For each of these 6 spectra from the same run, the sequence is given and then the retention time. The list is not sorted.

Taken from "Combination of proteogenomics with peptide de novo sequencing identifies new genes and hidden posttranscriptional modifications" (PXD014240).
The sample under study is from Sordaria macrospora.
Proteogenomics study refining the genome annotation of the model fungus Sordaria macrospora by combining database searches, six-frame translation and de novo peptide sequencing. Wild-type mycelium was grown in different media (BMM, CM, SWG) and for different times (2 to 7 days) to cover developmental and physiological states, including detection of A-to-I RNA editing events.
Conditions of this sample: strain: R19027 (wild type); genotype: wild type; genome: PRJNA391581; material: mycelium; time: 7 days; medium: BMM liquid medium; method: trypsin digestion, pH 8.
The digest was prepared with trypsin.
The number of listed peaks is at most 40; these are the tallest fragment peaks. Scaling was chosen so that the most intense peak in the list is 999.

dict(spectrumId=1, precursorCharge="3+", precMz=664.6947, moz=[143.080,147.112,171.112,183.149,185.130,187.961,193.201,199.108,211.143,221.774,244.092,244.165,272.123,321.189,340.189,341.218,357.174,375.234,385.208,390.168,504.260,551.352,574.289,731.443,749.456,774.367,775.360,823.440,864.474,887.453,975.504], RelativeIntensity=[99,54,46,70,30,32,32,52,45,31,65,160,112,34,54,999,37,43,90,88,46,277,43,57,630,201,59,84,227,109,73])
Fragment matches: y1 +K at 147.112 | y2 +P at 244.165 | y3 +P at 341.218 | y3++ at 171.112 | y5 +PL at 551.352 | y7 +PT at 749.456 | y7++ at 375.234 | y8 +D at 864.474 | b2 +AA at 143.080 | b3 +E at 272.123 | b4 +L at 385.208 | b7 +LM[+15.9949]E at 774.367 | b8 +L at 887.453 | y7-H2O at 731.443 | y9-NH3 at 975.504 | PL-CO internal at 183.149 | PT internal at 199.108 | PL internal at 211.143 | QD internal at 244.092 | LQD internal at 357.174 | LM[+15.9949]E internal at 390.168
Sequence: AAELLM[+15.9949]ELLQDPTPLPPK (confident)
Retention time: 91.9 min

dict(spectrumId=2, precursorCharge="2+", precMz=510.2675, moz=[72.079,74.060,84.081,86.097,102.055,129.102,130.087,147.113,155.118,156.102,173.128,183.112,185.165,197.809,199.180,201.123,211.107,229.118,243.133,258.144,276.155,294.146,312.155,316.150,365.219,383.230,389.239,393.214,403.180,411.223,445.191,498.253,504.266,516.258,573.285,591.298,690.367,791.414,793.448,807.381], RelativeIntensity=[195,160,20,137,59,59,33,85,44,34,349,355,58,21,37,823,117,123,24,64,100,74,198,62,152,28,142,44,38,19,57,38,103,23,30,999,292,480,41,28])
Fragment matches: y1 +K at 147.113 | y2 +E at 276.155 | y3 +L at 389.239 | y4 +D at 504.266 | y5 +S at 591.298 | y6 +V at 690.367 | y7 +T at 791.414 | b2 +EV at 229.118 | y1-H2O at 129.102 | y1-NH3 at 130.087 | y2-H2O at 258.144 | y5-H2O at 573.285 | b2-H2O at 211.107 | b3-H2O at 312.155 | b4-H2O at 411.223 | b5-H2O at 498.253 | a1 at 102.055 | a2 at 201.123 | LE internal at 243.133 | SDL internal at 316.150 | TVSD internal at 403.180 | SDLE internal at 445.191 | immonium V at 72.079 | immonium T at 74.060 | immonium K-NH3 at 84.081 | immonium L/I at 86.097
Sequence: EVTVSDLEK (confident)
Retention time: 28.0 min

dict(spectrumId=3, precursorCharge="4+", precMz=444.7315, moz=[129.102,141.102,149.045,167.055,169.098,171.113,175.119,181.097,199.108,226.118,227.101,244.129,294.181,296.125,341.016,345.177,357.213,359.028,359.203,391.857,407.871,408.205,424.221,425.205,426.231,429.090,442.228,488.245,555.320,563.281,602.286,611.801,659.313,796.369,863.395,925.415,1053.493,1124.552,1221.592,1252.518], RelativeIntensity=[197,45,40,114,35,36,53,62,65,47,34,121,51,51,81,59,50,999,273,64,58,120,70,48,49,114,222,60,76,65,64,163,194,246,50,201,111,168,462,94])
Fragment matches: y1 +R at 175.119 | y3 +PS at 359.203 | y4 +E at 488.245 | y5 +N at 602.286 | y6 +G at 659.313 | y7 +H at 796.369 | y8 +E at 925.415 | y9 +K at 1053.493 | y10 +A at 1124.552 | y11 +P at 1221.592 | y11+++ at 407.871 | b2 +KD at 244.129 | b4 +PT at 442.228 | b5 +L at 555.320 | b2-H2O at 226.118 | b2-NH3 at 227.101 | b4-H2O at 424.221 | b4-NH3 at 425.205 | PA-CO internal at 141.102 | PA internal at 169.098 | PT-CO internal at 171.113 | PT-H2O internal at 181.097 | PT internal at 199.108
Sequence: KDPTLPAKEHGNEPSR (confident)
Retention time: 3.2 min

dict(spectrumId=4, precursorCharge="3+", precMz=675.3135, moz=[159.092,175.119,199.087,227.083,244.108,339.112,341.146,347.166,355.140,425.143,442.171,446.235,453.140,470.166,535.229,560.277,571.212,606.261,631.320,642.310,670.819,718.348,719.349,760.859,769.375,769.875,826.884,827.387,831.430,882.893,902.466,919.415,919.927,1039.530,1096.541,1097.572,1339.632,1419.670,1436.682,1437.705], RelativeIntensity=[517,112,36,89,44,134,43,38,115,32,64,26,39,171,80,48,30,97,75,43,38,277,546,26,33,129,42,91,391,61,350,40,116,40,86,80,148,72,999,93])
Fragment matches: y1 +R at 175.119 | y3 +GD at 347.166 | y4 +V at 446.235 | y5 +N at 560.277 | y6 +A at 631.320 | y7 +S at 718.348 | y8 +I at 831.430 | y9 +A at 902.466 | y10 +H at 1039.530 | y11 +G at 1096.541 | y14 +GGE at 1339.632 | y15 +P at 1436.682 | y16++ +T at 769.375 | y17++ +D at 826.884 | y19++ +GQ at 919.415 | b2 +WG at 244.108 | y15-NH3 at 1419.670 | y16-NH3++ at 760.859 | b3-NH3 at 355.140 | b4-NH3 at 470.166 | b5-NH3 at 571.212 | PGGE internal at 341.146 | PGGEGH internal at 535.229 | immonium W at 159.092
Sequence: WGQDTPGGEGHAISANVGDR (confident)
Retention time: 30.7 min

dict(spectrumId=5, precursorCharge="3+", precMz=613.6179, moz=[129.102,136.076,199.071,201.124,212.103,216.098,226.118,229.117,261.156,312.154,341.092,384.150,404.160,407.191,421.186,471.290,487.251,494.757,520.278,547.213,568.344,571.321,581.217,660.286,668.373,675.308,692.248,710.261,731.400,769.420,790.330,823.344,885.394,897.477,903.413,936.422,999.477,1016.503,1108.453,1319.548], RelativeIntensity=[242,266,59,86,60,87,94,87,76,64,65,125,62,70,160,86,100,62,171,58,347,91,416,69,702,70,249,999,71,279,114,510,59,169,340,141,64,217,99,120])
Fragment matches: y2 +NK at 261.156 | y3 +C[+57.0215] at 421.186 | y4 +C[+57.0215] at 581.217 | y5 +E at 710.261 | y6 +I at 823.344 | y7 +L at 936.422 | y11 at 1319.548 | y11++ at 660.286 | b2 +LD at 229.117 | b4 +KY at 520.278 | b8 at 903.413 | b9 +L at 1016.503 | y1-H2O at 129.102 | y3-NH3 at 404.160 | y5-H2O at 692.248 | b8-H2O at 885.394 | b9-NH3 at 999.477 | a2 at 201.124 | PN internal at 212.103 | PNGD internal at 384.150 | DKY internal at 407.191 | immonium Y at 136.076
Sequence: LDKYPNGDLIEC[+57.0215]C[+57.0215]NK (confident)
Likely also present: ESIQTPPEGLR, charge 2, m/z 613.82; its peaks: y5 at 571.321 | y6 at 668.373 | y7 at 769.420 | y8 at 897.477
Retention time: 31.9 min

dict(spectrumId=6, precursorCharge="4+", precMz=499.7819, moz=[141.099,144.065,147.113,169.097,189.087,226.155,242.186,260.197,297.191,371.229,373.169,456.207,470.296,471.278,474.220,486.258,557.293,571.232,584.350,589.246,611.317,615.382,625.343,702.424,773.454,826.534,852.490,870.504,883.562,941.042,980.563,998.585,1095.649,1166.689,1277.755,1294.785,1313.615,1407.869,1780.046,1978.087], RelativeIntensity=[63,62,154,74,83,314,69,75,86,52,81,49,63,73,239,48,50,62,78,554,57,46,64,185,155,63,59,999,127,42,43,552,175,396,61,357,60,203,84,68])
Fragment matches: y1 +K at 147.113 | y2 +I at 260.197 | y5 +NLQ at 615.382 | y7 +AS at 773.454 | y8 +P at 870.504 | y10 +PK at 1095.649 | y11 +A at 1166.689 | y12 +K at 1294.785 | y13 +I at 1407.869 | y16 +KED at 1780.046 | y17++ +T at 941.042 | b4 at 474.220 | b5 +D at 589.246 | y2-H2O at 242.186 | y3-NH3 at 371.229 | y8-H2O at 852.490 | y12-NH3 at 1277.755 | b4-H2O at 456.207 | b5-H2O at 571.232 | a2 at 189.087 | AP internal at 169.097 | PK internal at 226.155 | KAP internal at 297.191 | KED internal at 373.169 | KEDI internal at 486.258 | PASNLQ internal at 611.317
Sequence: DTKEDIKAPKPASNLQIK (confident)
Retention time: 24.7 min